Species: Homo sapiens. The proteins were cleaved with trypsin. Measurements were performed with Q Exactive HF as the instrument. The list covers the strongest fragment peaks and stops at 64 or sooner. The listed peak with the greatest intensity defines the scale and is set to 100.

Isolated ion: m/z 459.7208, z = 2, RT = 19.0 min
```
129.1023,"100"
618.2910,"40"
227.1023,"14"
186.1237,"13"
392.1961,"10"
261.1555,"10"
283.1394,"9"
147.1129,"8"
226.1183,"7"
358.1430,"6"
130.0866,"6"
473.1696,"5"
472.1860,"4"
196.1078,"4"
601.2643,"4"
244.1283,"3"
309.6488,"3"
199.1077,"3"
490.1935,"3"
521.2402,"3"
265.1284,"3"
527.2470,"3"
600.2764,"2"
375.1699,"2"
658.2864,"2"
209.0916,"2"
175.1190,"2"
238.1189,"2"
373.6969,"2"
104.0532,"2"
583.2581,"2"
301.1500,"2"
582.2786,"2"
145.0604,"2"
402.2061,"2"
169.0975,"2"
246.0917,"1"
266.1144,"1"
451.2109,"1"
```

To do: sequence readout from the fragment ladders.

Precursor (2+) at m/z 459.7208: neutral mass 917.427 Da.

y ladder from the C-terminus, baseline water + proton = 19.018:
y1 147.1129: +128.0951 = K
y2 261.1555: +114.0426 = N
y3 392.1961: +131.0406 = M
y4 521.2402: +129.0441 = E
y5 618.2910: +97.0508 = P
What remains between the final y ion and the whole peptide (MH+)? 300.14 = residues left unassigned

b ladder from the N-terminus, baseline proton = 1.007:
b(n) 301.1500: +300.1427 = residues left unassigned
b(n) 527.2470: +226.0970 = a gap, perhaps E + P
b(n) 658.2864: +131.0394 = M
What is left from the last b ion to MH+ less water: 242.14 = a gap, perhaps E + L/I, or K + N

Reading, N- to C-terminus: <gap 300.1427>PEMNK (unresolved stretches are given as masses).

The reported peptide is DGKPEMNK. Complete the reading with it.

The gap of 300.1427 is DGK, calculated 300.143.
Its calculated mass is 917.428 Da, and the precursor gives 917.427.

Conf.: 99%
Assigned peaks:
147.1129,y1 +K
261.1555,y2 +N
392.1961,y3 +M
521.2402,y4 +E
618.2910,y5 +P
309.6488,y5^2
373.6969,y6^2 +K
402.2061,y7^2 +G
301.1500,b3 +DGK
527.2470,b5 +PE
658.2864,b6 +M
129.1023,y1-H2O
130.0866,y1-NH3
244.1283,y2-NH3
375.1699,y3-NH3
600.2764,y5-H2O
601.2643,y5-NH3
283.1394,b3-H2O
145.0604,a2
451.2109,p-NH3^2
358.1430,internal PEM
472.1860,internal PEMN
104.0532,imm(M)